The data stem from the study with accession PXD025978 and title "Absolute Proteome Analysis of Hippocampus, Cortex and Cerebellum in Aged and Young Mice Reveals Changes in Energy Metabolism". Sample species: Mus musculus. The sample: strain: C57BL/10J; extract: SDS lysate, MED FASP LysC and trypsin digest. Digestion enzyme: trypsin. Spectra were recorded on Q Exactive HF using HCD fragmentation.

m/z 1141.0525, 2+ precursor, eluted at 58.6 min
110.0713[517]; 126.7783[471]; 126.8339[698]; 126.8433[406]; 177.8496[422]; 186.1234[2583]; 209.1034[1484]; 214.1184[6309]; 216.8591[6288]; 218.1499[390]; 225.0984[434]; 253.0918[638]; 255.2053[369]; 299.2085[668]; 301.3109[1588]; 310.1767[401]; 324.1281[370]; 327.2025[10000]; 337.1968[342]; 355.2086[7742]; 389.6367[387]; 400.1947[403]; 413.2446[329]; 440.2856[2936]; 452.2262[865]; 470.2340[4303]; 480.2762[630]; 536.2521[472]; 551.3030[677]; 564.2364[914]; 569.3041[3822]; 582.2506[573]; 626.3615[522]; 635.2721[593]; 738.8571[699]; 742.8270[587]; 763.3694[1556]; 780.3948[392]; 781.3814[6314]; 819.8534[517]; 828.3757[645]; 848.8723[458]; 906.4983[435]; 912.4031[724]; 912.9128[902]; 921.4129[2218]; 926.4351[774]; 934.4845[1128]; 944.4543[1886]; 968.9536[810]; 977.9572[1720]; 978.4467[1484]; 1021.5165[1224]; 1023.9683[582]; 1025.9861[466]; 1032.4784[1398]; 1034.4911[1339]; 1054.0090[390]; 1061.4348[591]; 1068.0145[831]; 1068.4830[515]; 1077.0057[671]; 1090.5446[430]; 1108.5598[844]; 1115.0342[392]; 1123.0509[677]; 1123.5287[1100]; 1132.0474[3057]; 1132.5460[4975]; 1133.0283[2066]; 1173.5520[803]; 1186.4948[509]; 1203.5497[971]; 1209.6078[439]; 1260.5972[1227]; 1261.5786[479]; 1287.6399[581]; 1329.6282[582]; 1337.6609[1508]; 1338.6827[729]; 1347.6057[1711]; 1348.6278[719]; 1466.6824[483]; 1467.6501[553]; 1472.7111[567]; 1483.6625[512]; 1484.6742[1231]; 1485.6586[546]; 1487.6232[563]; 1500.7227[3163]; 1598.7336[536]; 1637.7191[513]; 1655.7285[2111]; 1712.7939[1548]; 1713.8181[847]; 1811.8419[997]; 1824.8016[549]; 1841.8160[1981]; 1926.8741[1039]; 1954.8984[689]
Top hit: NVIIWGNHSSTQYPDVN[+0.9840]HAK
Confidence: confident
Alternative assignments: none
Modified residues: deamidation on N17
Calculated mass: 2280.0923 Da
Intensity explained: 77%
Bonds covered: 17 of 19
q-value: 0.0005
Protein: Malate dehydrogenase, cytoplasmic (Mdh1, P14152)
Position in protein: 180-199
Neutral mass: 2280.090 Da
Order not shown by the fragments: N1-V2, P14-D15
Assignments: 110.0713: imm(H); 186.1234: a2; 209.1034: int HA; 214.1184: b2; 218.1499: y2; 225.0984: int HS; 253.0918: int N[+0.9840]H; 299.2085: a3; 310.1767: b3-NH3; 324.1281: int N[+0.9840]HA; 327.2025: b3; 337.1968: y3-H2O; 355.2086: y3; 440.2856: b4; 452.2262: y4-H2O; 470.2340: y4; 564.2364: int PDVN[+0.9840]H; 569.3041: y5; 626.3615: b5; 742.8270: y13++; 763.3694: y7-H2O; 780.3948: b7-NH3; 781.3814: y7; 819.8534: y15-NH3++; 828.3757: y15++; 906.4983: a8; 912.4031: y16-H2O++; 912.9128: y16-NH3++; 921.4129: y16++; 926.4351: y8-H2O; 934.4845: b8; 944.4543: y8; 968.9536: y17-H2O++; 977.9572: y17++; 1021.5165: b9; 1023.9683: b18-NH3++; 1025.9861: y18-NH3++; 1032.4784: b18++; 1034.4911: y18++; 1068.0145: b19++; 1090.5446: b10-H2O; 1108.5598: b10; 1132.0474: prec-H2O++; 1132.5460: prec-NH3++; 1173.5520: y10; 1209.6078: b11; 1260.5972: y11; 1329.6282: y12-H2O; 1337.6609: b12; 1347.6057: y12; 1466.6824: y13-H2O; 1467.6501: y13-NH3; 1484.6742: y13; 1500.7227: b13; 1598.7336: y14; 1637.7191: y15-H2O; 1655.7285: y15; 1712.7939: b15; 1811.8419: b16; 1824.8016: y16-NH3; 1841.8160: y16; 1926.8741: b17; 1954.8984: y17